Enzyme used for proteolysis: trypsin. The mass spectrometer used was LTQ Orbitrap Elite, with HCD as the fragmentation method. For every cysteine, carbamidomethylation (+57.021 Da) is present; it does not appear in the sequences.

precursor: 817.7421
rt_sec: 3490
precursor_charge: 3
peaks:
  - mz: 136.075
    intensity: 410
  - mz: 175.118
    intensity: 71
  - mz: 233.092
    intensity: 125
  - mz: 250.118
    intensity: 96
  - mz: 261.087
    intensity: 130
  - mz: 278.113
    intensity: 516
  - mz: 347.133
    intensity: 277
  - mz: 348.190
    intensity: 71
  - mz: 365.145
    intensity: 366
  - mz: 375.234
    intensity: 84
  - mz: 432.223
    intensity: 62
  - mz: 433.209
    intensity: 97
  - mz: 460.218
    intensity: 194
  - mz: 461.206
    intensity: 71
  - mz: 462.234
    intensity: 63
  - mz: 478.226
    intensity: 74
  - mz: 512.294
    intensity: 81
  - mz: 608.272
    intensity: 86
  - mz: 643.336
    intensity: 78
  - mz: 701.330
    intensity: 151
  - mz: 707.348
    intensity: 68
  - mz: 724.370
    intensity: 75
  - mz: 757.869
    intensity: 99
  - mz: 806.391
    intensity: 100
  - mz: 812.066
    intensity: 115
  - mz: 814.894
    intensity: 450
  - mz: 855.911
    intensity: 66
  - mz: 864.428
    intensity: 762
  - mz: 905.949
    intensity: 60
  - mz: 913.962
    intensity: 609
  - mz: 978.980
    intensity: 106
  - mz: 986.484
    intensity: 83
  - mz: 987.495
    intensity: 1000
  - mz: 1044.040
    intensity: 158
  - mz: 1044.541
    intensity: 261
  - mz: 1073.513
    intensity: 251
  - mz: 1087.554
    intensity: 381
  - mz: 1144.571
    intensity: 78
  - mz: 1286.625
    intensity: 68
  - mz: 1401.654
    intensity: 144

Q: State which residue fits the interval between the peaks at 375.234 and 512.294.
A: Peak-to-peak difference 137.060; matches histidine (H), residue mass 137.059.

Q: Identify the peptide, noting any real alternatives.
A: YNSLFVVNIDNVSSQQMHTVR
Posterior probability: 99%
Could also be: none

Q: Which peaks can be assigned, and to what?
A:
y1: 175.118
y3: 375.234
y4: 512.294
y5: 643.336
y8: 986.484
y9: 1073.513
y11: 1286.625
y12: 1401.654
y12^2: 701.330
y13^2: 757.869
y14^2: 814.894
y15^2: 864.428
y16^2: 913.962
y17^2: 987.495
y18^2: 1044.040
y19^2: 1087.554
y20^2: 1144.571
b2: 278.113
b3: 365.145
b4: 478.226
b6: 724.370
y15-17^2: 855.911
y17-17^2: 978.980
b2-17: 261.087
b3-18: 347.133
b4-18: 460.218
b4-17: 461.206
b5-17: 608.272
a2: 250.118
precursor-17^3: 812.066
int(SLF): 348.190
int(NSLF): 462.234
imm Y: 136.075
y18^2 13C: 1044.541